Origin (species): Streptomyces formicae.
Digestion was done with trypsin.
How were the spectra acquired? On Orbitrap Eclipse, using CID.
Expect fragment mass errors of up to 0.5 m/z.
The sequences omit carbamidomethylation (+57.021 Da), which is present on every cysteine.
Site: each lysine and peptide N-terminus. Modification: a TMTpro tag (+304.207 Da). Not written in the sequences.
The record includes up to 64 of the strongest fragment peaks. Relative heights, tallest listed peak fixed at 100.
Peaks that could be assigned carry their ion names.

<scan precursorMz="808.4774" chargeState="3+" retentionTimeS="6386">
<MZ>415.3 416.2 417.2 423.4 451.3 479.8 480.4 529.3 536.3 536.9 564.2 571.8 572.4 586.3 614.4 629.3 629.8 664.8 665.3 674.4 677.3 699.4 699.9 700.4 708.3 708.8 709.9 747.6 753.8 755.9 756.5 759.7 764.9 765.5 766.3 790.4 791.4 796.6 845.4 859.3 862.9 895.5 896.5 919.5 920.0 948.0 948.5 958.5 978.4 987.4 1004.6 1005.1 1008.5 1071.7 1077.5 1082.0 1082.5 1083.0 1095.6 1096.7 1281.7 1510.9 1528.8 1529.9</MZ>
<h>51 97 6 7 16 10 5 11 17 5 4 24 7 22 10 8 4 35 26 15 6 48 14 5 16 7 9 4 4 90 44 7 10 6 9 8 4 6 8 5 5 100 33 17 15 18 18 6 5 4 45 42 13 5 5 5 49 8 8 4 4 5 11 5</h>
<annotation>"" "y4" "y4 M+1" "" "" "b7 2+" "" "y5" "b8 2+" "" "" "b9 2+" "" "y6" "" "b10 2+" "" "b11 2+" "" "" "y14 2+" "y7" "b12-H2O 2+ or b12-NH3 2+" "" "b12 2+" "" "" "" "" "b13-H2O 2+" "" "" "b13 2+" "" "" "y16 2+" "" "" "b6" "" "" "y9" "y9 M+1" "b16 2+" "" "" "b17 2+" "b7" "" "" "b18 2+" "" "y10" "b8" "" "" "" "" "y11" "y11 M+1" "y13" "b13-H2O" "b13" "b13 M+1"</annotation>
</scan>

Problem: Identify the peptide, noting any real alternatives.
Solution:
1) AVVDGVLLADASLPVLGLPGSR, 99%

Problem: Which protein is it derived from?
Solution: 5-oxoprolinase subunit A (pxpA, A0A291Q3U2), residues 136 to 157.